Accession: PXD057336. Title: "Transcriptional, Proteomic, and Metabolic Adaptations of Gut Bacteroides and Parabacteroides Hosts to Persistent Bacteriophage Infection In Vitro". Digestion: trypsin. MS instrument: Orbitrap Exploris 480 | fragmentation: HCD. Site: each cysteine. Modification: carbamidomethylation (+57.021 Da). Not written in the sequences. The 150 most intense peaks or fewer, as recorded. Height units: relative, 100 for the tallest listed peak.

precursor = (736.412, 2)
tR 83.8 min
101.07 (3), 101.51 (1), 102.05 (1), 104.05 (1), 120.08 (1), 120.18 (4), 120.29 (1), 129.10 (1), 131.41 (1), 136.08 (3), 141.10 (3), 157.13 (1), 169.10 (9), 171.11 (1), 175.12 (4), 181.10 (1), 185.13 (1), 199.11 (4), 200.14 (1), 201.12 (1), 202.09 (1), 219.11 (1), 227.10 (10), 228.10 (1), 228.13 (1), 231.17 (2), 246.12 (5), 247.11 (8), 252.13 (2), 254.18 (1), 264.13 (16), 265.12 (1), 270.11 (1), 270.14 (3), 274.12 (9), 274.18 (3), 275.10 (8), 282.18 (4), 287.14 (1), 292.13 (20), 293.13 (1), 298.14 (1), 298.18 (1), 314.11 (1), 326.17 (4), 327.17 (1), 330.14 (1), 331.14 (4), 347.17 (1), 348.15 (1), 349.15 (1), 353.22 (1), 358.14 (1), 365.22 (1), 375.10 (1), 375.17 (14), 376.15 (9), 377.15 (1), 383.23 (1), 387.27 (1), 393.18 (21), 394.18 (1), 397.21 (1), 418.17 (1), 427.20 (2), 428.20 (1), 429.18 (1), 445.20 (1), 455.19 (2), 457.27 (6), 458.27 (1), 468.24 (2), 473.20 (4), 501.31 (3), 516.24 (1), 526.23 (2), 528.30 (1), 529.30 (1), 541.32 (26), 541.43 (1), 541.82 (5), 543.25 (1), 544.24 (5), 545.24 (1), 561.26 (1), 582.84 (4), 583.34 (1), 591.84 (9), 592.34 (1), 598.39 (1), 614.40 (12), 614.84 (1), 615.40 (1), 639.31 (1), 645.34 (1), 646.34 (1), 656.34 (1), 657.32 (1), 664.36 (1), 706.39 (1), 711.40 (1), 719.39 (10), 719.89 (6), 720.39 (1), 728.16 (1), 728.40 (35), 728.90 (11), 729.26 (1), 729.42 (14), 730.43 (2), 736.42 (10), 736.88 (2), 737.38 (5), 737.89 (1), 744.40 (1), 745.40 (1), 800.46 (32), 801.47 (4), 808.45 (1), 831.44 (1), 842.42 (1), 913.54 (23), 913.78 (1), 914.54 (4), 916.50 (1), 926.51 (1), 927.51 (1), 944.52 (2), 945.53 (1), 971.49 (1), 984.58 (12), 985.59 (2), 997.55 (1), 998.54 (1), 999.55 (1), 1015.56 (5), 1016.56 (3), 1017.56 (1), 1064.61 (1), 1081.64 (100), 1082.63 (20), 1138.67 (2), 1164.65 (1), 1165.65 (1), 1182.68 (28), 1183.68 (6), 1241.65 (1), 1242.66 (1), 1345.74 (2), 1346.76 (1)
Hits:
1. ATNMKVVSLAPEVL 0.90
PTMs: none; Calculated monoisotopic mass: 1470.8116 Da; Backbone bonds with an ion: 8 of 13; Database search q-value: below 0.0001
Assigned peaks:
mz,ion
102.05,Imm-E
104.05,Imm-M
231.17,y2
270.11,b3-NH3
287.14,b3
418.17,b4
457.27,y4
458.27,y4 isotope
528.30,y5
645.34,b6
646.34,b6 isotope
744.40,b7
831.44,b8
926.51,b9-H2O
927.51,b9-NH3
944.52,b9
945.53,b9 isotope
997.55,b10-H2O
1015.56,b10
1016.56,b10 isotope
1017.56,b10 2nd isotope
1241.65,b12
1242.66,b12 isotope
Likely also present: QYTPALADLNIVR, 2+, precursor 737.41. Ions: y1 175.12, y2 274.18, b2 292.13, y3 387.27, b3 393.18, y4 501.31, y5 614.40, y6 729.42, y7 800.46, y8 913.54, y9 984.58, y10 1081.64, y11 1182.68, y12 1345.74